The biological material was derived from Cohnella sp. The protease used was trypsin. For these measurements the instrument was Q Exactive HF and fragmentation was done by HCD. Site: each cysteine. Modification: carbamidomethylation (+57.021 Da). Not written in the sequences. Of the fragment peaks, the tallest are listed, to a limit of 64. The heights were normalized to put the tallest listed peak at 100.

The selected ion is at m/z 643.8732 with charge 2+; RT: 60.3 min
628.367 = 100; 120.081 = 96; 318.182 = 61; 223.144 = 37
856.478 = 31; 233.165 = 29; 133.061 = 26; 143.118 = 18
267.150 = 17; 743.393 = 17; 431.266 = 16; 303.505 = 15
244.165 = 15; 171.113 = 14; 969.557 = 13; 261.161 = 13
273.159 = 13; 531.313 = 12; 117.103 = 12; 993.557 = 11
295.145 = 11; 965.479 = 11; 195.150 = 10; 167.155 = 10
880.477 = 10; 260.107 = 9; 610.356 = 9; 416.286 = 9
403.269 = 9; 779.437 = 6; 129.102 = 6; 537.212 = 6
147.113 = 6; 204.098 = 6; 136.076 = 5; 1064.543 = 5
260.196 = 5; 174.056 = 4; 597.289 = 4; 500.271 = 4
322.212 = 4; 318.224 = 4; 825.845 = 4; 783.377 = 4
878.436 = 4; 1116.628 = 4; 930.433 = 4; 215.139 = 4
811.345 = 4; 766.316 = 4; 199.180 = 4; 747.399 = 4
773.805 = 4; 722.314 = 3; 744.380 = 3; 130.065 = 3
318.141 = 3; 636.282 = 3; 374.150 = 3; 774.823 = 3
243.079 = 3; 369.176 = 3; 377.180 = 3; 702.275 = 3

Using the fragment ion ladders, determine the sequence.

The precursor sits at m/z 643.8732 with charge 2+, so the neutral mass is 1285.732 Da.

The y ladder begins at 19.018 (water plus a proton) and is read from the C-terminus:
y1 147.113: +128.095 = K
y2 260.196: +113.083 = L/I
y 416.286: +156.090 = maybe R, or G + V; order not shown
y 531.313: +115.027 = D
y 628.367: +97.054 = P
y 743.393: +115.026 = D
y 856.478: +113.085 = L/I
y 969.557: +113.079 = L/I
y 1116.628: +147.071 = F
From the last y ion to the whole peptide (MH+): 170.11 = maybe A + V, or G + L/I; order not shown

The b ions, taken from the N-terminus, build up from a proton (1.007):
b2 171.113: +170.106 = maybe A + V, or G + L/I; order not shown
b3 318.182: +147.069 = F
b4 431.266: +113.084 = L/I

What the steps support is (170.106 Da)FLLDPD(156.090 Da)LK; they leave the rest open. L stands for leucine or isoleucine, which have the same mass.

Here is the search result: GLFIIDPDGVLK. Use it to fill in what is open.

170.106 Da is GL, whose residues add up to 170.106.
156.090 Da is GV, whose residues add up to 156.090.
Peptide mass: 1285.728 Da (calculated).

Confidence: confident, 99%
Fragment annotation: 120.081 -> imm F, 129.102 -> y1-18, 143.118 -> a2, 147.113 -> y1, 171.113 -> b2, 233.165 -> internal LF-28, 260.196 -> y2, 261.161 -> internal LF, 318.182 -> b3, 369.176 -> internal PDGV, 403.269 -> a4, 416.286 -> y4, 431.266 -> b4, 531.313 -> y5, 610.356 -> y6-18, 628.367 -> y6, 743.393 -> y7, 856.478 -> y8, 969.557 -> y9, 1116.628 -> y10